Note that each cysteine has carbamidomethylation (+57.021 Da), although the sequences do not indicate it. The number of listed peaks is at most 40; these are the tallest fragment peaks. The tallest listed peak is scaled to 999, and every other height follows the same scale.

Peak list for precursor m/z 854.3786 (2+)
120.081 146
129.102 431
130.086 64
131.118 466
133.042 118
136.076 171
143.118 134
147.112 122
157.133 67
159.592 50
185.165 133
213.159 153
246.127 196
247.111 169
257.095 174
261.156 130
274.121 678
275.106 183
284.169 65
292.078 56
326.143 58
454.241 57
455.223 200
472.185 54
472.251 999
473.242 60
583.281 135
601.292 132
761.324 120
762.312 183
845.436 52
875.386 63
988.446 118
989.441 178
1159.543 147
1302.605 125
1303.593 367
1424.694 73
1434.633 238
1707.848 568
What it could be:
1. LCMGSGLN(+0.98)LCEPNNK (likely, 75%)
Precursor neutral mass: 1706.743 Da
Annotated peaks: 472.251: y4 | 274.121: b2 | 129.102: y1-H2O | 1303.593: y12 | 1434.633: y13 | 455.223: y4-NH3 | 246.127: a2 | 989.441: y8 | 1159.543: y10 | 583.281: y5-H2O | 601.292: y5 | 261.156: y2 | 147.112: y1 | 761.324: y6 | 133.042: immonium C(cam) | 130.086: y1-NH3 | 326.143: internal-PNN | 454.241: y4-H2O | 292.078: internal-CM

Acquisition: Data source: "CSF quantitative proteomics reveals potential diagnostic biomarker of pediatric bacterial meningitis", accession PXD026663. The sample was taken from Homo sapiens. Sample details: material: cerebrospinal fluid. For digestion, trypsin was used. Instrument | Q Exactive. Note that fragments of known charge are reported as if singly charged.